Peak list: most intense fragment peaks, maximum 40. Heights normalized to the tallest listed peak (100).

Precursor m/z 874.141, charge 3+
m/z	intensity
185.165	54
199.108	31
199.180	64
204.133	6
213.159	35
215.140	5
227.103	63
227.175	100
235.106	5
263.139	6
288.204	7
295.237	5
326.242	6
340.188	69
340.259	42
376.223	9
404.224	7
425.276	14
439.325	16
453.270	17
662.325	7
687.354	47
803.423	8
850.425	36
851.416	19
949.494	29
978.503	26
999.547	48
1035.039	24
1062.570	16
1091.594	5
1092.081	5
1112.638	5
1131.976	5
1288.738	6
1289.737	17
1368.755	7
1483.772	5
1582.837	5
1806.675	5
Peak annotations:
| m/z | ion |
|---|---|
| 340.188 | internal PEL |
| 185.165 | a_2 |
| 999.547 | y_8 |
| 213.159 | b_2 |
| 978.503 | y_17++ |
| 1035.039 | y_18++ |
| 453.270 | internal PELL |
| 803.423 | y_6 |
| 288.204 | y_2 |
| 1368.755 | y_11 |
| 1091.594 | y_19++ |
| 1483.772 | y_12 |
| 1112.638 | y_9 |
| 1582.837 | y_13 |
Top candidate: IVPELLGSTQVDQQLPVKEEEIR
Posterior probability: 99%
PTMs: none; Formula: C115H194N30O39; Monoisotopic mass: 2619.4119 Da; Backbone bonds with an ion: 11 of 22; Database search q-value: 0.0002; Species: Taeniopygia guttata; Precursor neutral mass: 2619.401 Da

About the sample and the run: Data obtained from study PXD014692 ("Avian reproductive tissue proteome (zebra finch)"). The material is from Taeniopygia guttata. Sample details: run type: fraction series; extract: RIPA buffer protein extract, SDS-PAGE in-gel tryptic digest. Cleaved with trypsin. Fragmentation by HCD; spectra measured on Q Exactive.